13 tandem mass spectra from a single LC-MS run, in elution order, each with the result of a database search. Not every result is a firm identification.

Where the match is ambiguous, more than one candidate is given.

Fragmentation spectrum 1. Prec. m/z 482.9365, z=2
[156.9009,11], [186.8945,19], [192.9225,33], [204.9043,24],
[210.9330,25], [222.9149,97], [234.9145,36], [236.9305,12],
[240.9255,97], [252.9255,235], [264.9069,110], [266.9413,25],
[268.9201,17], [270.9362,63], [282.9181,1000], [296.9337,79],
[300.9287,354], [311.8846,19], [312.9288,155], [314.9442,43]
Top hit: unassigned
Measured neutral mass: 963.858 Da

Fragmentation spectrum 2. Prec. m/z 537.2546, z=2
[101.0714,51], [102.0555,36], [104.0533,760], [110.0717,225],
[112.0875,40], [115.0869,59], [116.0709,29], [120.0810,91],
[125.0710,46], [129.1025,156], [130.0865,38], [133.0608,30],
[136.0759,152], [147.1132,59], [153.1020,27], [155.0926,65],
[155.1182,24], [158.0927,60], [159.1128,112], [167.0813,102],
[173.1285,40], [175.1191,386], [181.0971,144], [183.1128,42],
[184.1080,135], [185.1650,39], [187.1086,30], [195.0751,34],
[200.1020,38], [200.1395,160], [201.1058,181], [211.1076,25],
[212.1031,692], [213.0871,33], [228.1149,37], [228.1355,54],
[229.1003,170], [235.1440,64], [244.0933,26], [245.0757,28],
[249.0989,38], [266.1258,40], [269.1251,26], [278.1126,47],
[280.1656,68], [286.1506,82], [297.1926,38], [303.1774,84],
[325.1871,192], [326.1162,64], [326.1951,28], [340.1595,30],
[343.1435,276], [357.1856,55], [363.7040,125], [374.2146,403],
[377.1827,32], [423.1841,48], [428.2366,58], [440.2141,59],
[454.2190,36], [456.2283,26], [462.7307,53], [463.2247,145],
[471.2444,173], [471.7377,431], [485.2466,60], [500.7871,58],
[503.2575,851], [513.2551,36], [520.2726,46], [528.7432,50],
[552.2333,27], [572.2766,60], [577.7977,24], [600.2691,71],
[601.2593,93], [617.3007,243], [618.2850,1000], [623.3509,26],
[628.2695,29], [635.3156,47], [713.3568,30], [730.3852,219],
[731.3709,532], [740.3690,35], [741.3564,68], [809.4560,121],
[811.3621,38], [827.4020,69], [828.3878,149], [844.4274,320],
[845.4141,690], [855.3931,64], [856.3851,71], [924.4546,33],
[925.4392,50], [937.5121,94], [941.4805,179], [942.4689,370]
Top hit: no peptide assigned
Measured neutral mass: 1072.495 Da

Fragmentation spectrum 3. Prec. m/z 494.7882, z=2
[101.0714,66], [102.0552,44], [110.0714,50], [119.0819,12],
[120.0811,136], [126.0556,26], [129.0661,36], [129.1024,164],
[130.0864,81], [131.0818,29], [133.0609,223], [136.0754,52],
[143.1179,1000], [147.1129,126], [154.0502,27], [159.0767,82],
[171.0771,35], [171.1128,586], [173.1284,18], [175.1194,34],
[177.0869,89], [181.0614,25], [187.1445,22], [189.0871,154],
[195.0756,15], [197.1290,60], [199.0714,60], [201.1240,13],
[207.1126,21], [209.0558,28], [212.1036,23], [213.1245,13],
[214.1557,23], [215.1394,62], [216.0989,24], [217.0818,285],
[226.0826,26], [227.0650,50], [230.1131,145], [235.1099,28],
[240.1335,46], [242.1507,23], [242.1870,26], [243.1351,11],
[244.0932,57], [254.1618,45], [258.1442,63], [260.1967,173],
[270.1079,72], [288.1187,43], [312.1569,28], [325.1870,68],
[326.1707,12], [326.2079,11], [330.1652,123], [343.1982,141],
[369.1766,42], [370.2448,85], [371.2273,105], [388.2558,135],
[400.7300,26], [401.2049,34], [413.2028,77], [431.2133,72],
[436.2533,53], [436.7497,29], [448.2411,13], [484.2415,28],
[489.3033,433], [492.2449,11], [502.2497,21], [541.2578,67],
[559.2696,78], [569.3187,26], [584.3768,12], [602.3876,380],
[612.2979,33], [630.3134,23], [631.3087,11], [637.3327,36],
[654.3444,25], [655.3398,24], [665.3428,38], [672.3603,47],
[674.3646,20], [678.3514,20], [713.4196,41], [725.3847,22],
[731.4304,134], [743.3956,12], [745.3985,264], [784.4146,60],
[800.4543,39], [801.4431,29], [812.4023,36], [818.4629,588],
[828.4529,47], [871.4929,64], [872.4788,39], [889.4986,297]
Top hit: EKELTQLK
Estimated probability: 90%
Competing matches: none close
Monoisotopic mass: 987.5601 Da; Precursor error: +1.8 ppm; Measured neutral mass: 987.562 Da; Residues whose order the peaks leave open: E1-K2
Identified fragments: 489.3033 = y4, 602.3876 = y5, 260.1967 = y2, 129.1024 = y1-18, 343.1982 = internal-LTQ, 388.2558 = y3, 731.4304 = y6, 147.1129 = y1, 371.2273 = y3-17, 370.2448 = y3-18, 130.0864 = y1-17, 325.1870 = internal-LTQ-18, 101.0714 = imm. Q, 258.1442 = b2, 240.1335 = b2-18, 102.0552 = a1, 369.1766 = b3-18, 713.4196 = y6-18, 242.1870 = y2-18, 584.3768 = y5-18

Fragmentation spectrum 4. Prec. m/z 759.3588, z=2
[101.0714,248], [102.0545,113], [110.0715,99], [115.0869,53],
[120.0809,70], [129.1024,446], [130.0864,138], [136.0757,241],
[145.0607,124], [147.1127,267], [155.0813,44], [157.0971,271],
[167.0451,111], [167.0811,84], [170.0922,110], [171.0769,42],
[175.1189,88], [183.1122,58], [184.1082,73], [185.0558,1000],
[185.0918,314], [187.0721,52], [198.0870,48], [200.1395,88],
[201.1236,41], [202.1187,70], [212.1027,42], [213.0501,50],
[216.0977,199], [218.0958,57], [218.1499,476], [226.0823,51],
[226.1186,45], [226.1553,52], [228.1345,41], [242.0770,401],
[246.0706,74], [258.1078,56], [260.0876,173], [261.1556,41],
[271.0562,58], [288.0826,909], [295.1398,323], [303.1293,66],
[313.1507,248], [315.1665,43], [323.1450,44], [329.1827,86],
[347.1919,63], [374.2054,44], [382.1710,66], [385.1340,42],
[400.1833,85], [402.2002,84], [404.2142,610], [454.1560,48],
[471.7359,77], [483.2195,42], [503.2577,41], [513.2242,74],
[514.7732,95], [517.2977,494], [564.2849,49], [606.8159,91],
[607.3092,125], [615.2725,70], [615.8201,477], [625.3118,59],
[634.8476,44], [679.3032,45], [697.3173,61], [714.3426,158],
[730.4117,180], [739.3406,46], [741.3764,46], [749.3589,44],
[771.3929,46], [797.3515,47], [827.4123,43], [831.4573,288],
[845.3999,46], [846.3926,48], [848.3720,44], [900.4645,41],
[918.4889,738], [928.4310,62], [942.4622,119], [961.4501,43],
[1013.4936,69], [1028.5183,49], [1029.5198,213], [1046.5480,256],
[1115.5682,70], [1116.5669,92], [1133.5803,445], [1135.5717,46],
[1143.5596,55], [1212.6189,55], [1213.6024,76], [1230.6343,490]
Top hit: no confident match
Measured neutral mass: 1516.703 Da

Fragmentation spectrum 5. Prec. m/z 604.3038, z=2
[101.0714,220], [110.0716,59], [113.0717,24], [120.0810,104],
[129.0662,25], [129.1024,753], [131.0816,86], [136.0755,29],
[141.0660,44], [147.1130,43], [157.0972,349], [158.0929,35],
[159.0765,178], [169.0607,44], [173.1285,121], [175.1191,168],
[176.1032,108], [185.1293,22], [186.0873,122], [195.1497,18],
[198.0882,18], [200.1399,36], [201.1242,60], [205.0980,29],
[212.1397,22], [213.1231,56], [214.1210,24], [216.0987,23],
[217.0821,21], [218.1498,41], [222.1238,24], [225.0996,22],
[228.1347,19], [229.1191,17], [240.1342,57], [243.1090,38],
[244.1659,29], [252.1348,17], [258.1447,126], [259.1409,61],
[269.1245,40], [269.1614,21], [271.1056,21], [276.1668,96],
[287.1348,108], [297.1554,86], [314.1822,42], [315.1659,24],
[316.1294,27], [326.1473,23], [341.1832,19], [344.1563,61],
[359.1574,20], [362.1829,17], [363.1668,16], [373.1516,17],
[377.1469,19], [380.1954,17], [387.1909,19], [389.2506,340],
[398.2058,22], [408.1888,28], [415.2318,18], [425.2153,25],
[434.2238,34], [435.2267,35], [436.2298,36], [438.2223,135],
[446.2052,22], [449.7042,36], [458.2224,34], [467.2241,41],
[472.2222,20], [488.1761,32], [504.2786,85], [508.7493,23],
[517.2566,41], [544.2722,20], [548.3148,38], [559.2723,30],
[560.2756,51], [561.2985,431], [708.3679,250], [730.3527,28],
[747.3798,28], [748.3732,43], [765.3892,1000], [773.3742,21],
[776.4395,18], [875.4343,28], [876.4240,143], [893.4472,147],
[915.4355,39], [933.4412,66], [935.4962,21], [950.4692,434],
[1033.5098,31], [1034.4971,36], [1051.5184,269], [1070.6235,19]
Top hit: not identified
Measured neutral mass: 1206.593 Da

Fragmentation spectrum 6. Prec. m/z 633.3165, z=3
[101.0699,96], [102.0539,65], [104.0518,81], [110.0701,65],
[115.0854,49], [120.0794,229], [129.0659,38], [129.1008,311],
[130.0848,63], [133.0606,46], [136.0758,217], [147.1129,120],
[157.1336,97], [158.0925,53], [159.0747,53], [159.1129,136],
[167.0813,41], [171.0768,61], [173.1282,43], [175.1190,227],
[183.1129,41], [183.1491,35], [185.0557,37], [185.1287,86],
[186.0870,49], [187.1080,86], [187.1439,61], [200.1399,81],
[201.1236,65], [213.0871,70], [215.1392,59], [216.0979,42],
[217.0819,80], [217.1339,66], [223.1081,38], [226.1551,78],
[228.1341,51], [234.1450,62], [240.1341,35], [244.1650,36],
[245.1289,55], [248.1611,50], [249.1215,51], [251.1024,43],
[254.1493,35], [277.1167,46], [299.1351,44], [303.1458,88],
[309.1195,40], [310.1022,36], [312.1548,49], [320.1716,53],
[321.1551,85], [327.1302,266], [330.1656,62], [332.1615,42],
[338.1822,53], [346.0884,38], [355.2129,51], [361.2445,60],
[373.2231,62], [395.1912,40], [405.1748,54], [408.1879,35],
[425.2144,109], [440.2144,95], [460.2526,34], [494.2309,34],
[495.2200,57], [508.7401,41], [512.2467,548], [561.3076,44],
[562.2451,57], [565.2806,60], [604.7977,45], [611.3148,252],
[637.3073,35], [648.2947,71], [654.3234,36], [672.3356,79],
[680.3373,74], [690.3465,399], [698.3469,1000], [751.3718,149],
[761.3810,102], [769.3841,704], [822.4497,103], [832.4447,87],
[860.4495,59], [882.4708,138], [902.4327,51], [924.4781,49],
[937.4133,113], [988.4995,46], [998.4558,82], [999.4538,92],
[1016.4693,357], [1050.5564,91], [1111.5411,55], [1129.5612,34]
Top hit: no confident match
Measured neutral mass: 1896.928 Da

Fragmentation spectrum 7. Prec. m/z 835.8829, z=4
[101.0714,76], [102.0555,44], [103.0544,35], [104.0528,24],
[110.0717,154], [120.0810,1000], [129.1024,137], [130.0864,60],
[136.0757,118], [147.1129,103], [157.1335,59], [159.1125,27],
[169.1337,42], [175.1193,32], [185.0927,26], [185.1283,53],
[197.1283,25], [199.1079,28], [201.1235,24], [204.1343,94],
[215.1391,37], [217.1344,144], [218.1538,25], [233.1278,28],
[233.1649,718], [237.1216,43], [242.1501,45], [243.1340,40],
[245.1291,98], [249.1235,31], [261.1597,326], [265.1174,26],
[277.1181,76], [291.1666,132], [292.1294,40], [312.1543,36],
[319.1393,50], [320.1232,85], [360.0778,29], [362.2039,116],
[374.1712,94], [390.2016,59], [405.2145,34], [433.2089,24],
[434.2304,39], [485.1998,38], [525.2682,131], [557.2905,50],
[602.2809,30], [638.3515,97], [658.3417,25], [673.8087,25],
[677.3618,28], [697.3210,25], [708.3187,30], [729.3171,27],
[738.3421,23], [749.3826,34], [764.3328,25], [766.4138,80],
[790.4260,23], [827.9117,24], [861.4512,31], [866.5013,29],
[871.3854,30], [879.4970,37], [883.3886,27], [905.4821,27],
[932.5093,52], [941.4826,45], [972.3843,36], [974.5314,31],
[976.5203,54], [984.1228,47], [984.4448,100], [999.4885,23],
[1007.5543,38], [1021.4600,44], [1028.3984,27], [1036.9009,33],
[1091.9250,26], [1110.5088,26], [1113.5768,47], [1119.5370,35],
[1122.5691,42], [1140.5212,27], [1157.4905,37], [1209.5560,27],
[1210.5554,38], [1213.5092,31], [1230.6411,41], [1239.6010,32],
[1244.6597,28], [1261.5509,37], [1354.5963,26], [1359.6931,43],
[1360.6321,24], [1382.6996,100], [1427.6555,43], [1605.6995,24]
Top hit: unidentified
Measured neutral mass: 3339.502 Da

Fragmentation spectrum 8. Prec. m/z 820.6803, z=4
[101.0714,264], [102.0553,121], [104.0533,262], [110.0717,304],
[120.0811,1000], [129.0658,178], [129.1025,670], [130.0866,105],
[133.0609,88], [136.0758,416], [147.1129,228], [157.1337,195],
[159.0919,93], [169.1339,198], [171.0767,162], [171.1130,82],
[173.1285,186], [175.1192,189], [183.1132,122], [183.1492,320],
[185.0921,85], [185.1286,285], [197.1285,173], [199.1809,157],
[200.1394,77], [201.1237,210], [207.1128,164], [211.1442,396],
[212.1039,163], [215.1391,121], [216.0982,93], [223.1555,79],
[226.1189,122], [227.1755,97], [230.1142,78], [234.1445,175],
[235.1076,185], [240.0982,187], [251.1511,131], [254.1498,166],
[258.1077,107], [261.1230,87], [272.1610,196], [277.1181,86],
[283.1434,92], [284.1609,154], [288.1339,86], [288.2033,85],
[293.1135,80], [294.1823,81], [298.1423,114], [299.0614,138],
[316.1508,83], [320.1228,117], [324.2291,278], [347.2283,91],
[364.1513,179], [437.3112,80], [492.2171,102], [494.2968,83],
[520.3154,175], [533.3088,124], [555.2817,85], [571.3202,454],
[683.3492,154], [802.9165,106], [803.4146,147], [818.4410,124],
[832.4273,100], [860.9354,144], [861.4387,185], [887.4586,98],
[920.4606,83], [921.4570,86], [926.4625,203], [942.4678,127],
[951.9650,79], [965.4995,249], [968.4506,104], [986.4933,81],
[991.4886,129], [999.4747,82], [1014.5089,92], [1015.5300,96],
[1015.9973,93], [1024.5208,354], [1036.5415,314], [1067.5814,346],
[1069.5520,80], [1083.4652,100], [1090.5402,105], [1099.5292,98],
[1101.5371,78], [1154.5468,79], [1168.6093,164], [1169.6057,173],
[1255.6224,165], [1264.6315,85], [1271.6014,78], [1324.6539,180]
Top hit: LSTPLLISFEMPVMGPNKPQPDHETPYIK
Estimated probability: 90%
Competing matches: none close
Monoisotopic mass: 3278.6719 Da; Precursor error: +6.1 ppm; Protein match: Protein bicaudal C (BicC, Q24009); Measured neutral mass: 3278.692 Da; Residues whose order the peaks leave open: L1-S2, T3-I7, S8-F9, E10-M11, P12-V13, P16-K18, P19-Q20, P21-D22, H23-T25, P26-I28
Identified fragments: 120.0811 = imm. F, 129.1025 = y1-18, 136.0758 = imm. Y, 1024.5208 = y18^2+, 110.0717 = imm. H, 324.2291 = internal-PLL, 101.0714 = imm. Q, 104.0533 = imm. M, 147.1129 = y1, 201.1237 = b2, 926.4625 = y16^2+, 173.1285 = a2, 861.4387 = y15^2+ 13C, 1324.6539 = y11, 364.1513 = internal-SFE, 520.3154 = y4, 683.3492 = y18^3+, 284.1609 = b3-18, 860.9354 = y15^2+, 183.1132 = b2-18, 102.0553 = imm. E, 130.0866 = y1-17, 832.4273 = y14^2+, 1099.5292 = y9, 887.4586 = y7, 1015.5300 = y18-18^2+, 1015.9973 = y18-17^2+, 555.2817 = y14^3+, 494.2968 = b5-18, 437.3112 = internal-PLLI, 1154.5468 = y20^2+, 1271.6014 = y22^2+

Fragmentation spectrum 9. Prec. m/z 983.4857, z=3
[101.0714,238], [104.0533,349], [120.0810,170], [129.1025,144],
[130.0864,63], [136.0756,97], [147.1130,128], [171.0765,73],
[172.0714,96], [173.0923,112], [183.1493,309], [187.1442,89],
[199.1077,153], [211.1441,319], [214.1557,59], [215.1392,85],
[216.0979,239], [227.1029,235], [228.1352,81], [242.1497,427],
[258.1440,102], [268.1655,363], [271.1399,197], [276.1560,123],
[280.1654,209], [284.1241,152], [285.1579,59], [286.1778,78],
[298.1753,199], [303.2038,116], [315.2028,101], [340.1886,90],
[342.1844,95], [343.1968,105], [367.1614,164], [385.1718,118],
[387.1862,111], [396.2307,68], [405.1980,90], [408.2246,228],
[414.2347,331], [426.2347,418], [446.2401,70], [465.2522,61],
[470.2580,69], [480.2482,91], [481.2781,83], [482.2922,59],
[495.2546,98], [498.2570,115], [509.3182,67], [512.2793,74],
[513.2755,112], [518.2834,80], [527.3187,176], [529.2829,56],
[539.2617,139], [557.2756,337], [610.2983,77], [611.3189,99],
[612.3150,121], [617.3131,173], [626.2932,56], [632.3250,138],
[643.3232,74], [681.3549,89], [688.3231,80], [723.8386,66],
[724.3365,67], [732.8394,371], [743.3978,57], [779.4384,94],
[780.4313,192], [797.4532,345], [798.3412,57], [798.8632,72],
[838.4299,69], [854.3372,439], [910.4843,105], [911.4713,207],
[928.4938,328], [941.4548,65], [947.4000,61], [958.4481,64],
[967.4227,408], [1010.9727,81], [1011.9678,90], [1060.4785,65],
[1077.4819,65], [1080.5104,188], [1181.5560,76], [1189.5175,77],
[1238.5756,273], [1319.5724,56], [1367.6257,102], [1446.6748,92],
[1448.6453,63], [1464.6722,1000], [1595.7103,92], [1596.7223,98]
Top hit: unassigned
Measured neutral mass: 2947.435 Da

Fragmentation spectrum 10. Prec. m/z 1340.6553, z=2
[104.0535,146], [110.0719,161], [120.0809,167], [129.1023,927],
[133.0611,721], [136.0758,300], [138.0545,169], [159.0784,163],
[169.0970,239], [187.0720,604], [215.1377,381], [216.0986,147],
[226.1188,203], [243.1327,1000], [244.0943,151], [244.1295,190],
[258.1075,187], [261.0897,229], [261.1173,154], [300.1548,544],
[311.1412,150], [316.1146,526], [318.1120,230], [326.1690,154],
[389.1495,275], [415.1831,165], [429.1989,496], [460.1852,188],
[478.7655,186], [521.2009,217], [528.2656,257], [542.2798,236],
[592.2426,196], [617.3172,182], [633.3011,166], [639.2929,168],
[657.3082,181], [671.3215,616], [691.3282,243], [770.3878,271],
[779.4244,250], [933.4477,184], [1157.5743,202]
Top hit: not identified
Measured neutral mass: 2679.296 Da

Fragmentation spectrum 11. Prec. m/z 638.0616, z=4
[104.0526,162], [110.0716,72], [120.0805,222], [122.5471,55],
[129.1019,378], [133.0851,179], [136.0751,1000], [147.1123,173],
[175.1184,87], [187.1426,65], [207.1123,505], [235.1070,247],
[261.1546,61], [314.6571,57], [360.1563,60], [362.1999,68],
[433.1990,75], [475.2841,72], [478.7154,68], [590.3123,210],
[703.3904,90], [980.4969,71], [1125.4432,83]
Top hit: no reliable match
Measured neutral mass: 2548.217 Da

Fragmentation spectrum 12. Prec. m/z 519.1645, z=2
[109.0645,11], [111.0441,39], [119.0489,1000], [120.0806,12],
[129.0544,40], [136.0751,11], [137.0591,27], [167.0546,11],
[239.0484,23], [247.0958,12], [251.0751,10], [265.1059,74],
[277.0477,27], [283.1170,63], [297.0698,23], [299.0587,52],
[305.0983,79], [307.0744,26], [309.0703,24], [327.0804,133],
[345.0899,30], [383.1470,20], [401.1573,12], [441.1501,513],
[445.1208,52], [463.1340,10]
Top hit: unassigned
Measured neutral mass: 1036.314 Da

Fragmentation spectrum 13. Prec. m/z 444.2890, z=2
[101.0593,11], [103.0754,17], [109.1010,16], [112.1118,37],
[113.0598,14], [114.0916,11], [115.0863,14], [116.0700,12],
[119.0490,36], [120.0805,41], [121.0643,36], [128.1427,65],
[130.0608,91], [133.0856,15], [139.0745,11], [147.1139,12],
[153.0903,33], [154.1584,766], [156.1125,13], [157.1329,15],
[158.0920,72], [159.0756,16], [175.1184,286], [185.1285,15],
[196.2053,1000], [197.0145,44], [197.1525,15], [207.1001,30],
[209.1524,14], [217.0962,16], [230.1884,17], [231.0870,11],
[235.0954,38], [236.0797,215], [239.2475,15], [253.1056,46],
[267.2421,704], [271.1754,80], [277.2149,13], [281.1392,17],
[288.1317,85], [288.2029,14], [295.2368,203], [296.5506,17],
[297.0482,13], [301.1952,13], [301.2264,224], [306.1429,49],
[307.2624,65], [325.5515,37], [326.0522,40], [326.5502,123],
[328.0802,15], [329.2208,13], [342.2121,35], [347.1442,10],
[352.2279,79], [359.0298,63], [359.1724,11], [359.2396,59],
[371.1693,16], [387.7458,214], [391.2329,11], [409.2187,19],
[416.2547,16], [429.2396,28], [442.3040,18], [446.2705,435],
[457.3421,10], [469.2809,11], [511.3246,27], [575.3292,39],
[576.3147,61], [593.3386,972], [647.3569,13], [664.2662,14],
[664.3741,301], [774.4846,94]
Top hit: unassigned
Measured neutral mass: 886.563 Da

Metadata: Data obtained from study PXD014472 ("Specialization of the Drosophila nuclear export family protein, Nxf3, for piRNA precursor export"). Sampled organism(s): Drosophila melanogaster. Ovaries from about 100 w1118 flies lysed in RIPA buffer, Nxf3 immunoprecipitated with an antibody on protein A/G magnetic beads, trypsin-digested on beads, analysed on a Q Exactive HF and searched with SequestHT in Proteome Discoverer 2.2. Sample details: strain: w1118; material: ovary; genotype: wild type (control); time: 3-5 days old; treatment: Nxf3 immunoprecipitation; extract: anti-Nxf3 immunoprecipitate, on-bead trypsin digest. Proteolytic enzyme: trypsin. The spectra come from Q Exactive HF, and fragmentation was by HCD.